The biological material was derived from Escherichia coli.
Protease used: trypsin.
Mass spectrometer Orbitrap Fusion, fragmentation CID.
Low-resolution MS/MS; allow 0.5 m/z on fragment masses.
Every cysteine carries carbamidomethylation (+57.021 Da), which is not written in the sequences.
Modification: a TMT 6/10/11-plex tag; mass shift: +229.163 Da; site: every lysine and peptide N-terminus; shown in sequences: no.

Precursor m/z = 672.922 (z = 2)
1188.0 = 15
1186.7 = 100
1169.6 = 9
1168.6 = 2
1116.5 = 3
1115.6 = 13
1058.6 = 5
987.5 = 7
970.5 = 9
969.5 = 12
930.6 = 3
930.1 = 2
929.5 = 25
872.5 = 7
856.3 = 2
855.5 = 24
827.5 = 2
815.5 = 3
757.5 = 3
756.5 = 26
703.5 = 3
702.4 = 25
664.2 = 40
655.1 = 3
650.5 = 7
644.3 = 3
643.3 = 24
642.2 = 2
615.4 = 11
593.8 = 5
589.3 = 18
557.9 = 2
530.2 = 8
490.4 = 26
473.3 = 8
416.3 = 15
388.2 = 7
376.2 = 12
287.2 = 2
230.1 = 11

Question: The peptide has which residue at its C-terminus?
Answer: Lysine, i.e. K.

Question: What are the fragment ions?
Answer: {"y1 +K": 376.2, "y2 +N": 490.4, "y3 +V": 589.3, "y4 +L": 702.4, "y5 +I": 815.5, "y6 +G": 872.5, "y7 +G": 929.5, "y8 +E": 1058.6, "b1 +G": 287.2, "b2 +E": 416.3, "b4 +GG": 530.2, "b5 +I": 643.3, "b6 +L": 756.5, "b7 +V": 855.5, "b8 +N": 969.5, "a2": 388.2, "a5": 615.4, "a7": 827.5, "prec-H2O++": 664.2, "b5 13C": 644.3, "y4 13C": 703.5, "b6 13C": 757.5, "b7 13C": 856.3, "b8 13C": 970.5}

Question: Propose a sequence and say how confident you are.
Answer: GEGGILVNK
Match confidence: secure, 99%

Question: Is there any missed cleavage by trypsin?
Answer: Missed cleavages: none.

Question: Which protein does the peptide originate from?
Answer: Fumarate reductase flavoprotein subunit (frdA, P00363), residues 250 to 258.

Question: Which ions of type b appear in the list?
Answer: b1, b2, b4, b5, b6, b7 and b8.